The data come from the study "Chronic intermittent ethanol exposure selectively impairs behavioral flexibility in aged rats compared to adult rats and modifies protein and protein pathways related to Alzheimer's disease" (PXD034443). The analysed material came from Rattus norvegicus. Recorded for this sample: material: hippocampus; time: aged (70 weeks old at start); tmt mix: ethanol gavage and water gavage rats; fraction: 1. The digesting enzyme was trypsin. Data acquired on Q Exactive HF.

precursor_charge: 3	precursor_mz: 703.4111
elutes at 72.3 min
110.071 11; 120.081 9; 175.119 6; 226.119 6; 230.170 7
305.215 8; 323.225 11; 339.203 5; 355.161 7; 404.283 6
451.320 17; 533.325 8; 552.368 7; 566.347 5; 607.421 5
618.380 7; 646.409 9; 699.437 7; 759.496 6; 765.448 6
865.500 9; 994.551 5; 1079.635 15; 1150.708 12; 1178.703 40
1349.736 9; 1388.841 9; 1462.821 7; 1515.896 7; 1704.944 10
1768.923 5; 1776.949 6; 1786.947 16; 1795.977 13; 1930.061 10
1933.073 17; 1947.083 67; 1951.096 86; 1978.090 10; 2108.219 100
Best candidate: (tmtpro)-VELLNQLEEEK(tmtpro)R (highly likely, 90%)
Elemental formula: C80[13C]14H160N20[15N]4O29 | Precursor error: -0.9 ppm | Share of listed intensity explained: 31% | Bonds covered: 8 of 11 | Measured neutral mass: 2107.211 Da | Order not fixed by the main ion series: N5-L7
Ions assigned: 2108.219 is prec; 1704.944 is y11; 646.409 is b3; 865.500 is y4; 1349.736 is y8; 305.215 is tag ion; 533.325 is b2; 1462.821 is y9; 175.119 is y1; 404.283 is b1; 759.496 is b4; 994.551 is y5; 607.421 is y2